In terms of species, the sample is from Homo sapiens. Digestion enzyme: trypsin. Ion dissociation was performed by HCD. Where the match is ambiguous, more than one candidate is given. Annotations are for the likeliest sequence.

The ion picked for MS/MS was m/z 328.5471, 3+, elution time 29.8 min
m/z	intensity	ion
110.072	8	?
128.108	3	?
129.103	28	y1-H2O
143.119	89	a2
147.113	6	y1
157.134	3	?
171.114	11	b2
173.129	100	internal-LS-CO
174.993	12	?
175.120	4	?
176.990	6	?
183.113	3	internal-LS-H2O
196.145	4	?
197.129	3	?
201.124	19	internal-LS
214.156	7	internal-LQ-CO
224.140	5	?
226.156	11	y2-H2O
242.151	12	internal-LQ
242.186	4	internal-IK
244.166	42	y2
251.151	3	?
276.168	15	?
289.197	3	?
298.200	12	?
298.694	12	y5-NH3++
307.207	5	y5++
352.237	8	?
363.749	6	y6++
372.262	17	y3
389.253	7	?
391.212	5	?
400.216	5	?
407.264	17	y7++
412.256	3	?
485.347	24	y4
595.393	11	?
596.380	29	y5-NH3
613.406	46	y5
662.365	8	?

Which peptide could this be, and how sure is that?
{"GLSLQIKPK": "99%"}

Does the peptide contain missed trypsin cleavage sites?
None were missed.

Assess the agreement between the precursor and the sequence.
Calculation gives m/z 328.5464, hence an error of +2.0 ppm.